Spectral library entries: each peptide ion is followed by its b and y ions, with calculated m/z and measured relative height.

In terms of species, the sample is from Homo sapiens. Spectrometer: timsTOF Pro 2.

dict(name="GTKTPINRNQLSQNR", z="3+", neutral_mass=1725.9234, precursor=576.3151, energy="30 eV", peak_mz=[287.171, 388.219, 504.252, 565.295, 617.337, 621.837, 670.363, 712.399, 720.887, 776.913, 784.934, 859.438], RelativeIntensity=[35, 30, 11, 5, 13, 18, 100, 20, 56, 15, 16, 10], ann=["b3", "b4", "y4", "y9 2+", "y5", "y10 2+", "y11 2+", "b7", "y12 2+", "b14 2+", "y13 2+", "y7"])

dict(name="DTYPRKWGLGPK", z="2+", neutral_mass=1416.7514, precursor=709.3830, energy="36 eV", peak_mz=[301.187, 471.293, 657.372, 761.394, 785.467, 947.473, 1004.495, 1117.579, 1174.600], RelativeIntensity=[45, 17, 89, 100, 76, 52, 33, 15, 71], ann=["y3", "y5", "y6", "b6", "y7", "b7", "b8", "b9", "b10"])

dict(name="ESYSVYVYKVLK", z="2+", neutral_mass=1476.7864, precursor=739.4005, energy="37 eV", peak_mz=[217.082, 260.197, 359.265, 380.145, 467.177, 487.360, 566.246, 650.424, 749.492, 828.377, 912.555, 1011.624, 1098.656, 1261.719, 1331.688, 1348.751], RelativeIntensity=[24, 23, 27, 18, 100, 19, 20, 51, 60, 10, 79, 31, 30, 8, 8, 33], ann=["b2", "y2", "y3", "b3", "b4", "y4", "b5", "y5", "y6", "b7", "y7", "y8", "y9", "y10", "b11", "y11"])

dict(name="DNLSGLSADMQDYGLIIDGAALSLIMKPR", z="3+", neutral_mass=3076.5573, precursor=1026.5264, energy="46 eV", peak_mz=[272.172, 531.307, 873.395, 1103.092, 1239.640, 1324.693, 1384.798], RelativeIntensity=[66, 38, 66, 59, 20, 20, 100], ann=["y2", "y4", "b9", "y20 2+", "y23 2+", "y25 2+", "y13"])

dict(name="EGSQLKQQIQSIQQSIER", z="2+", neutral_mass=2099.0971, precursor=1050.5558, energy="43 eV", peak_mz=[304.162, 402.162, 417.246, 504.278, 515.246, 632.336, 643.341, 760.395, 899.458, 960.511, 1088.569, 1140.601, 1201.654, 1329.712, 1340.717, 1457.771], RelativeIntensity=[64, 57, 62, 52, 38, 71, 18, 80, 38, 100, 16, 20, 16, 16, 69, 59], ann=["y2", "b4", "y3", "y4", "b5", "y5", "b6", "y6", "b8", "y8", "y9", "b10", "y10", "y11", "b12", "y12"])

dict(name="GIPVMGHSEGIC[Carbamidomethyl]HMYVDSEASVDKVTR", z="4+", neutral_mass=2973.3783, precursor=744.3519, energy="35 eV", peak_mz=[268.166, 359.216, 375.235, 402.732, 438.251, 498.274, 503.330, 546.288, 618.357, 653.336, 688.316, 717.425, 734.868, 753.836, 800.388, 804.457, 875.495, 884.902, 965.451, 1004.537, 1078.535, 1085.971, 1091.569, 1098.507, 1142.023, 1206.596, 1238.566], RelativeIntensity=[56, 61, 12, 68, 98, 26, 22, 41, 95, 22, 22, 52, 11, 61, 100, 25, 59, 12, 42, 25, 12, 12, 15, 72, 58, 11, 41], ann=["b3", "y6 2+", "y3", "y7 2+", "y8 2+", "b5", "y4", "y10 2+", "y5", "y12 2+", "b13 2+", "y6", "y13 2+", "b14 2+", "y14 2+", "y7", "y8", "b16 2+", "b10", "y9", "b11", "b20 2+", "y10", "y19 2+", "y20 2+", "y11", "b12"])

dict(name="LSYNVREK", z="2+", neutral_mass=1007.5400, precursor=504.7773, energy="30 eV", peak_mz=[364.187, 432.257, 478.230, 531.325, 645.368, 808.431], RelativeIntensity=[22, 43, 53, 100, 33, 28], ann=["b3", "y3", "b4", "y4", "y5", "y6"])

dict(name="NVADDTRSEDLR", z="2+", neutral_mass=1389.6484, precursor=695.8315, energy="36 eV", peak_mz=[288.203, 403.230, 619.305, 988.433, 1103.460, 1177.544, 1216.544], RelativeIntensity=[100, 92, 49, 45, 73, 57, 41], ann=["y2", "y3", "y5", "b9", "b10", "y10", "b11"])

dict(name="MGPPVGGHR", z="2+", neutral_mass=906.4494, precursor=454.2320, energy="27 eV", peak_mz=[286.122, 312.178, 369.199, 426.221, 525.289, 622.342, 719.395, 776.416], RelativeIntensity=[18, 33, 7, 65, 65, 100, 28, 36], ann=["b3", "y2", "y3", "y4", "y5", "y6", "y7", "y8"])

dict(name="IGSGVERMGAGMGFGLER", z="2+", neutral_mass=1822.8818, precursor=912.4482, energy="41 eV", peak_mz=[809.397, 866.419, 994.477, 1146.539, 1649.777], RelativeIntensity=[49, 66, 100, 93, 24], ann=["y7", "y8", "y10", "b12", "b17"])